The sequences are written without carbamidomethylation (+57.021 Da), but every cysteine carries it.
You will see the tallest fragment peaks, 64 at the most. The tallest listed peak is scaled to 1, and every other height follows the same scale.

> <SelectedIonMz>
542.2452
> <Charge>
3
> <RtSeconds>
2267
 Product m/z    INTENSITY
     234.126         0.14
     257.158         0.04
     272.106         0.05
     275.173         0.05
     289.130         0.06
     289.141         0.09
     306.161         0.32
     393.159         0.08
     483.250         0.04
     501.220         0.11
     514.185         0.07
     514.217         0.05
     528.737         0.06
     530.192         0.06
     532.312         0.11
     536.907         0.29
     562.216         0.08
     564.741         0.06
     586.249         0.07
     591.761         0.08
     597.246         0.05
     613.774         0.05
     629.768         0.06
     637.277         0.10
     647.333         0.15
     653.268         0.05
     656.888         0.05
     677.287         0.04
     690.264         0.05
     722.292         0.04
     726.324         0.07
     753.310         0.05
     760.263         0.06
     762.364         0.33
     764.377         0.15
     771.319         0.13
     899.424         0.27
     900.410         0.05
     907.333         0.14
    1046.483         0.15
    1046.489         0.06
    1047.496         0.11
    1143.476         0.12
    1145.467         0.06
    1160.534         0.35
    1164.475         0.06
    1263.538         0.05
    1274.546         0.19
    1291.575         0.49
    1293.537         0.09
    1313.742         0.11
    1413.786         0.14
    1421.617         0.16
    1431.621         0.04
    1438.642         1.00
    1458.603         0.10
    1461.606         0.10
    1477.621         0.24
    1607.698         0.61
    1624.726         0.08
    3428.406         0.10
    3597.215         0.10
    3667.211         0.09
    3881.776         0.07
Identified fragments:
* 275.173 = y2
* 532.312 = y4
* 647.333 = y5
* 762.364 = y6
* 899.424 = y7
* 1046.489 = y8
* 1160.534 = y9
* 1291.575 = y10
* 1438.642 = y11
* 1274.546 = y10-17
* 1421.617 = y11-17
* 562.216 = b4-17
* 306.161 = a2
* 1624.726 = precursor
* 393.159 = int(FMN)
Call: WFMNFHDDEKQK
Estimated confidence: 99%
Other contenders: none
Chemical formula: C74H101N19O21S | Precursor error: -0.1 ppm | Matched intensity: 44% | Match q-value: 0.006

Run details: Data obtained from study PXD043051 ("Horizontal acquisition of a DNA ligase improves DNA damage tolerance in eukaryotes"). Species sampled: Adineta vaga. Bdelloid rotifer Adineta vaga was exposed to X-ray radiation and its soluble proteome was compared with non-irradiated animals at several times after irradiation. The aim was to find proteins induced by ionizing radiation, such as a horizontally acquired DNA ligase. Sample details: material: whole animal soluble protein extract. Digestion enzyme: trypsin. The mass spectrometer used for acquisition was timsTOF Pro.